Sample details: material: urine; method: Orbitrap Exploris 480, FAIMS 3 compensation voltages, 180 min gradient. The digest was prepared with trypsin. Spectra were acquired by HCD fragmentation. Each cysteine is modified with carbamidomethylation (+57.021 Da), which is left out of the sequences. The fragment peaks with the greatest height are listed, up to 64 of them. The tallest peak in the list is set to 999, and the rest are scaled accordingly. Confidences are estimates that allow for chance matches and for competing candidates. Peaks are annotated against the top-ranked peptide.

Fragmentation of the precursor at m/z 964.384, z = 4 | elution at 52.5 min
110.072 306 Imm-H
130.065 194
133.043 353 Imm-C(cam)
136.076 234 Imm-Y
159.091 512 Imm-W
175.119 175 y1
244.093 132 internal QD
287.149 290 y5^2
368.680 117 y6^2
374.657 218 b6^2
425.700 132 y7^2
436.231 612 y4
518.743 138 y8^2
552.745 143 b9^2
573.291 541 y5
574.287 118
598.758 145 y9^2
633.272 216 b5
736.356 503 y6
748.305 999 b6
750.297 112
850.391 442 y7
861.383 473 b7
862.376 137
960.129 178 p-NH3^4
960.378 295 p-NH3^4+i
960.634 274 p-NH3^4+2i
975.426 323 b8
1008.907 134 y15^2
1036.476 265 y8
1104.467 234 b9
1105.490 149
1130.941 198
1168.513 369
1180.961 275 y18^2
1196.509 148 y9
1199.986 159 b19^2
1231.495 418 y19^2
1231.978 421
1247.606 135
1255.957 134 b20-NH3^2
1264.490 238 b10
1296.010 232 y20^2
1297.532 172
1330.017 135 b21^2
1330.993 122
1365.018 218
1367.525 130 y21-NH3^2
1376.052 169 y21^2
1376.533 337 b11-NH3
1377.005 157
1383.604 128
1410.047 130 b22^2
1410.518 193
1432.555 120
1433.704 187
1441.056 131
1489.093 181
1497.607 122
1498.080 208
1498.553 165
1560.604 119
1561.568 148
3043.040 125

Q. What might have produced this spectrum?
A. SRTCQDINECETTNECREDEMCWNYHGGFR
Conf.: 99%